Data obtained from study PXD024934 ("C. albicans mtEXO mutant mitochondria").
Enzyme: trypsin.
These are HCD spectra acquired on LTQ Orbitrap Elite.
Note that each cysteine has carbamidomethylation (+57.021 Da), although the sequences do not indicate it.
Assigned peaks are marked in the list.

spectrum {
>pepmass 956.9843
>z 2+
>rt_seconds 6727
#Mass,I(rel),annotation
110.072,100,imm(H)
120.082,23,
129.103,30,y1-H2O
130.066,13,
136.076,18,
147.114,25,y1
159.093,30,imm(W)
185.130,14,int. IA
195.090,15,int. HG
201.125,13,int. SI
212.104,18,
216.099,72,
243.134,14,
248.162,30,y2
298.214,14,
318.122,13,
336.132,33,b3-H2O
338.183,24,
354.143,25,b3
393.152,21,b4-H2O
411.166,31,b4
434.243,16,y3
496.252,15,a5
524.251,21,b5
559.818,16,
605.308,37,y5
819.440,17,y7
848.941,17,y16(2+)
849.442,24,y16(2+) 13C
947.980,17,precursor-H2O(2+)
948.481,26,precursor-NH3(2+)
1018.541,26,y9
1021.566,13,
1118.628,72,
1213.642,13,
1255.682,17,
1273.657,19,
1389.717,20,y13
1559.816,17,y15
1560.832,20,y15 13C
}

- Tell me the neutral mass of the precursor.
  Subtract 1.00728 from the m/z and multiply the result by 2: 1911.954 Da.

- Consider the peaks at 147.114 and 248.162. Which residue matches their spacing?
  With a residue mass of 101.048, threonine (T) matches the gap of 101.048.

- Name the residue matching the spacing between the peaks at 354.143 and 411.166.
  Gap of 57.023 observed, consistent with residue mass 57.021 for glycine (G).

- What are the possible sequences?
  ESHGLGNSIAQTIGNWTK
Assignment confidence: 0.99

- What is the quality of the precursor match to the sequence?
  The m/z should be 956.9792 in theory, so the error is +5.3 ppm.

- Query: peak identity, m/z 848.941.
  You are looking at y16(2+) at m/z 848.941, which corresponds to the last 16 residues (HGLGNSIAQTIGNWTK), charge 2+.